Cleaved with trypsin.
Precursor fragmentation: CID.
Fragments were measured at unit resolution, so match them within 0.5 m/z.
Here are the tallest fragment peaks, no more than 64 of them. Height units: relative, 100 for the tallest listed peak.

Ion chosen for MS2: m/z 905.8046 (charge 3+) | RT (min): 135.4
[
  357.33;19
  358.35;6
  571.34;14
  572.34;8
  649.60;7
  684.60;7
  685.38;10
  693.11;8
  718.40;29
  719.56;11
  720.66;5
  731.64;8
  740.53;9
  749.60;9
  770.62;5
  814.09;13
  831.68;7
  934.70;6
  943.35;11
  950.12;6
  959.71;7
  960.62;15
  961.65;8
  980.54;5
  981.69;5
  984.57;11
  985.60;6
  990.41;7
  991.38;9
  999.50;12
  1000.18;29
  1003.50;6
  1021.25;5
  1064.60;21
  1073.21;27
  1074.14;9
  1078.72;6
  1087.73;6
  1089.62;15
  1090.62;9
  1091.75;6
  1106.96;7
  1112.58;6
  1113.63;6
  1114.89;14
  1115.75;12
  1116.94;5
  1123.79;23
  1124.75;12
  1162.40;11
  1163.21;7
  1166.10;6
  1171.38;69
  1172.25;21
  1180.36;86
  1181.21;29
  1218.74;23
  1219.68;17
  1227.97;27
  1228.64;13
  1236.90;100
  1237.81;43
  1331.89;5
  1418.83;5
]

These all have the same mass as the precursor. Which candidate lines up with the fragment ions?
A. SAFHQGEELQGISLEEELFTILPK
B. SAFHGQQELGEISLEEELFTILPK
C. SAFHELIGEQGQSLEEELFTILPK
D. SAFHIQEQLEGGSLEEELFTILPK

C, that is, SAFHELIGEQGQSLEEELFTILPK. How many b and y ions does each candidate match? 19 for A, 20 for B, 24 for C and 20 for D.

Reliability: confident
Peak annotations:
m/z 357.33: y3
m/z 571.34: y5
m/z 718.40: y6
m/z 831.68: y7
m/z 960.62: y8
m/z 1089.62: y9
m/z 1218.74: y10
m/z 1331.89: y11
m/z 1418.83: y12
m/z 959.71: y17^2
m/z 685.38: b6
m/z 984.57: b9
m/z 1112.58: b10
m/z 649.60: b12^2
m/z 693.11: b13^2
m/z 749.60: b14^2
m/z 814.09: b15^2
m/z 943.35: b17^2
m/z 999.50: b18^2
m/z 1123.79: b20^2
m/z 1180.36: b21^2
m/z 1236.90: b22^2
m/z 740.53: b14-H2O^2
m/z 1171.38: b21-H2O^2
m/z 1114.89: b20-H2O^2 or b20-NH3^2
m/z 358.35: y3+i
m/z 719.56: y6+i
m/z 961.65: y8+i
m/z 985.60: b9+i
m/z 1090.62: y9+i
m/z 1219.68: y10+i